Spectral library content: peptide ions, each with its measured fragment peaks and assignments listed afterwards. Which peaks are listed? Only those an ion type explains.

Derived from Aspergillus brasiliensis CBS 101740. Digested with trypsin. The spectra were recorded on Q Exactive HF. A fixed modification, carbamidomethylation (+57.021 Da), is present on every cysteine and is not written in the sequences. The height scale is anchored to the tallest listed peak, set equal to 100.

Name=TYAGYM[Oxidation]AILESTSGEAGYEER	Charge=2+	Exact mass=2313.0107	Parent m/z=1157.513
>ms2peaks
(175.118 12) "y1";
(237.122 11) "a2";
(265.119 7) "b2";
(304.160 11) "y2";
(332.162 9) "int(M[Oxidation]AI)";
(439.164 19) "int(AGYM[Oxidation])";
(653.285 15) "y5";
(685.261 9) "b6-H2O";
(724.325 17) "y6";
(756.298 10) "b7-H2O";
(910.393 13) "y8";
(997.412 23) "y9";
(1098.467 16) "y10";
(1185.497 52) "y11";
(1314.535 44) "y12";
(1427.624 100) "y13";
(1540.690 26) "y14";
(1611.738 28) "y15";
(1758.785 11) "y16"
Match probability: 0.99

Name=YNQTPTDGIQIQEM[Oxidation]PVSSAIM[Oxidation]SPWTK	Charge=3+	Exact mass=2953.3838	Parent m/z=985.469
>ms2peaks
(212.102 8) "int(QT-H2O)";
(230.113 15) "int(QT)";
(242.149 15) "int(IQ)";
(243.108 7) "int(NQ)";
(248.161 11) "y2";
(258.109 14) "int(QE)";
(277.086 17) "int(EM[Oxidation])";
(278.112 21) "b2";
(344.162 11) "int(M[Oxidation]PV)";
(387.134 9) "int(QEM[Oxidation]-H2O)";
(405.145 19) "int(QEM[Oxidation])";
(406.172 22) "b3";
(484.237 11) "int(PTDGI)";
(489.211 11) "b4-H2O";
(490.194 9) "b4-NH3";
(507.218 28) "b4";
(531.292 41) "y4";
(612.297 19) "int(PTDGIQ)";
(618.322 27) "y5";
(660.339 10) "y12++";
(701.363 12) "y6-CH4SO";
(765.360 36) "y6";
(877.363 7) "b8";
(878.427 17) "y7";
(949.472 19) "y8";
(990.443 13) "b9";
(1036.503 28) "y9";
(1059.539 25) "y10-CH4SO";
(1100.496 7) "b10-H2O";
(1118.517 16) "b10";
(1123.543 80) "y10";
(1231.582 12) "b11";
(1319.666 100) "y12";
(1402.689 10) "y13-CH4SO";
(1466.692 8) "y13";
(1531.734 9) "y14-CH4SO";
(1595.739 11) "y14"
Match probability: 0.99